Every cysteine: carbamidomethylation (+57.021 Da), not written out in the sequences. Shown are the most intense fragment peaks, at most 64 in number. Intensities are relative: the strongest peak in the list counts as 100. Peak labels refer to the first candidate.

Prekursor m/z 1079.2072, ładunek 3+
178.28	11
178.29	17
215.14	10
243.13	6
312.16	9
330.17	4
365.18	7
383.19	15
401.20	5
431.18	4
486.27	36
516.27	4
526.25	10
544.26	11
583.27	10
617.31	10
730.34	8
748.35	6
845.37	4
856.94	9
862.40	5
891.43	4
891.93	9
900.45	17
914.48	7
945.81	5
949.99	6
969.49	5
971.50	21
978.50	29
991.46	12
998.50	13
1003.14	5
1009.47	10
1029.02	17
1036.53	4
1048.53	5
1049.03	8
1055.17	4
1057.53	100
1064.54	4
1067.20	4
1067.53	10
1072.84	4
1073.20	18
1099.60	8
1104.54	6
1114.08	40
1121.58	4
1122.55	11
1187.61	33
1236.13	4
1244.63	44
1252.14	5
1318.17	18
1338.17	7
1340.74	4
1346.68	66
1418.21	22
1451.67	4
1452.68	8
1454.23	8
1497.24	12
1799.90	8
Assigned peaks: 486.27: y5, 617.31: y6, 914.48: y9, 971.50: y10, 1099.60: y11, 1340.74: y14, 856.94: y18(2+), 1799.90: y19, 900.45: y19(2+), 949.99: y20(2+), 978.50: y21(2+), 1029.02: y22(2+), 1057.53: y23(2+), 1114.08: y24(2+), 1187.61: y25(2+), 1244.63: y26(2+), 1318.17: y27(2+), 1346.68: y28(2+), 1418.21: y29(2+), 1497.24: y31(2+), 998.50: y31(3+), 243.13: b2, 330.17: b3, 401.20: b4, 544.26: b5, 748.35: b7, 862.40: b8, 1009.47: b9, 1122.55: b10, 969.49: y21-H2O(2+), 1048.53: y23-H2O(2+), 1049.03: y23-NH3(2+), 1236.13: y26-NH3(2+), 1338.17: y28-NH3(2+), 312.16: b3-H2O, 383.19: b4-H2O, 526.25: b5-H2O, 583.27: b6-H2O, 730.34: b7-H2O, 845.37: b8-NH3, 991.46: b9-H2O, 1104.54: b10-H2O, 215.14: a2, 516.27: a5, 1073.20: precursor-H2O(3+)
Shortlist:
1) ELSAE(me)GFNFIGTGVSGGEEGALKGPSIMPGGQK | very likely, 90%
Modified residues: methylation on E5
Theoretical neutral mass: 3234.5867 Da
Mass error: +4.0 ppm
Intensity explained: 85%
Bond coverage: 20 of 32
Organism: Escherichia coli
Measured neutral mass: 3234.600 Da

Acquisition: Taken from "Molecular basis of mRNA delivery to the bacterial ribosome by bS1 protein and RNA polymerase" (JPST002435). Species: Escherichia coli. Sample conditions: fraction: peptide SEC fraction 6. The protein sample was treated with trypsin for digestion. MS instrument: Orbitrap Fusion Lumos | fragmentation: HCD.